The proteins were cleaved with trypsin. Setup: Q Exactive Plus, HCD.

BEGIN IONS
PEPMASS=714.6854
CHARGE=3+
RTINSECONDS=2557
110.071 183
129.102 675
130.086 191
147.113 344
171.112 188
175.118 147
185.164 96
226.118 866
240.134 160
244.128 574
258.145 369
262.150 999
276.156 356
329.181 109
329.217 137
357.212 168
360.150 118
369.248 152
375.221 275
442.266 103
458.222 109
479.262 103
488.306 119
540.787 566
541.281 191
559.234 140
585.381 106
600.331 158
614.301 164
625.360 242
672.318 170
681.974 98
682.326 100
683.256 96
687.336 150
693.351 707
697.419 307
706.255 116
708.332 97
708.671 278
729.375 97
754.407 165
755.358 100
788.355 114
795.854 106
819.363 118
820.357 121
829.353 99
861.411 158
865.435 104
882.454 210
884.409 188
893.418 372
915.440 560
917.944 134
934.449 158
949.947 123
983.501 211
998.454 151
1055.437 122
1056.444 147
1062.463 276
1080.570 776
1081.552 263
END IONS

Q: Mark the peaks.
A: b3-H2O (226.118), y9 (1080.570), precursor-CH4SO+++ (693.351), y1-H2O (129.102), b3 (244.128), y9++ (540.787), b9 (915.440), y15++ (893.418), y2-H2O (258.145), y2 (276.156), y1 (147.113), precursor-H2O+++ (708.671), b10 (1062.463), y3 (375.221), y5 (625.360), y8 (983.501), y7 (882.454), y1-NH3 (130.086), b16++ (884.409), immonium H (110.071), b4 (357.212), y6 (754.407), y10++ (614.301), y15-CH4SO++ (861.411), b18++ (998.454), a4 (329.217), y16++ (949.947), y14-H2O++ (820.357), y4 (488.306), b15-NH3++ (819.363), b9++ (458.222), y7-NH3 (865.435), internal EHLV (479.262), b7 (729.375)

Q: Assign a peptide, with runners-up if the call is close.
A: GSVIKEDADM(ox)PTQEHLVEK
Confidence: 0.99
Runners-up: none

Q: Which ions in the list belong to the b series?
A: b3, b4, b7, b9, b10, b16 and b18.